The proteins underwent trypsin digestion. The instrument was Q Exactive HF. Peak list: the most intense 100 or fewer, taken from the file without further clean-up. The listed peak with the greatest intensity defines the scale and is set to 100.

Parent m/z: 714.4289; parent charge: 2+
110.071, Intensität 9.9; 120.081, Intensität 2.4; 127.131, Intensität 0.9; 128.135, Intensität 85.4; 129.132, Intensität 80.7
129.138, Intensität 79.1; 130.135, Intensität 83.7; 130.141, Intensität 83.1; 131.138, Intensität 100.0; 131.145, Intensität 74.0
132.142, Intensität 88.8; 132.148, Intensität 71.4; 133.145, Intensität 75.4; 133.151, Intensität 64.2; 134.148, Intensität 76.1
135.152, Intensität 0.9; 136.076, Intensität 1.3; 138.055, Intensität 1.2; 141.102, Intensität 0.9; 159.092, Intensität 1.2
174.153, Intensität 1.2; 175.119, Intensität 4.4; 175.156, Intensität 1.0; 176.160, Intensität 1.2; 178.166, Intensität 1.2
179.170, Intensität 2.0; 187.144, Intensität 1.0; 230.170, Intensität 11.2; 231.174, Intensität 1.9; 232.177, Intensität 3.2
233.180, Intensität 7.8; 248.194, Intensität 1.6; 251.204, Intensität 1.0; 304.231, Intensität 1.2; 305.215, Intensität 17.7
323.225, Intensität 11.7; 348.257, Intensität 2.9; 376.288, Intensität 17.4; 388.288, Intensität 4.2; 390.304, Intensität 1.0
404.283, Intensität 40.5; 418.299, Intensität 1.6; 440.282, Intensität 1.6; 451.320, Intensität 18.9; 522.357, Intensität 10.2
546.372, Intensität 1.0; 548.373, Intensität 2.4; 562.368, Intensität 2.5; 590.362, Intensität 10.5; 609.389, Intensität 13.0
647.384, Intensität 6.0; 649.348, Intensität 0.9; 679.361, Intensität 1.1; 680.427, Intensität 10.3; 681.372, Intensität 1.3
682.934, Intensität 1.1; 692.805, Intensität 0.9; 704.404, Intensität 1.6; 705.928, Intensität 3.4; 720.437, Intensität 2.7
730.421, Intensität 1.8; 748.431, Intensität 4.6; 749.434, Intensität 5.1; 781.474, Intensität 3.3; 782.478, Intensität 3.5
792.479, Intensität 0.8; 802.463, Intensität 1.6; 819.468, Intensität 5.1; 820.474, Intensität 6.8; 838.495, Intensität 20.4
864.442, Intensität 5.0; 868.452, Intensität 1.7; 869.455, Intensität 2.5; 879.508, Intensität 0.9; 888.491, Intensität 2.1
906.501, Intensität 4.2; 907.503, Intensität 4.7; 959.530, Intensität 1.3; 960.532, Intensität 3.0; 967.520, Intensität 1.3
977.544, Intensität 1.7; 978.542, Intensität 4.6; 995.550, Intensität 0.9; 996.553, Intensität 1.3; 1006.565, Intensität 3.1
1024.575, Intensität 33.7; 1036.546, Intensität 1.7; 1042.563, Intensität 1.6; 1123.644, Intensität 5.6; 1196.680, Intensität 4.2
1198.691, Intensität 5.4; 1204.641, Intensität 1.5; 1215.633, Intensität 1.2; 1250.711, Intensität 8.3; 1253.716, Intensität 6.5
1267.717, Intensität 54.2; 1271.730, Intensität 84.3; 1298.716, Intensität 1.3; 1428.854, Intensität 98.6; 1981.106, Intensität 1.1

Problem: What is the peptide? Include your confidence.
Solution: [TMTpro]-VWGTASAK[TMTpro] [very strong]

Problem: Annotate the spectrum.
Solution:
451.32: y1
522.36: y2
609.39: y3
680.43: y4
781.47: y5
838.50: y6
1024.58: y7
404.28: b1
590.36: b2
647.38: b3
748.43: b4
819.47: b5
906.50: b6
977.54: b7
1006.57: y7-18
730.42: b4-18
888.49: b6-18
959.53: b7-18
376.29: a1
562.37: a2
720.44: a4
159.09: imm W
305.22: intact tag
127.13: reporter ion
128.14: reporter ion
129.13: reporter ion
129.14: reporter ion
130.14: reporter ion
130.14: reporter ion
131.14: reporter ion
131.15: reporter ion
132.14: reporter ion
132.15: reporter ion
133.15: reporter ion
133.15: reporter ion
134.15: reporter ion
135.15: reporter ion
907.50: b6 iso1

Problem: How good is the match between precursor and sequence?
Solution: The calculated m/z equals 714.4287; accordingly, the error equals +0.2 ppm.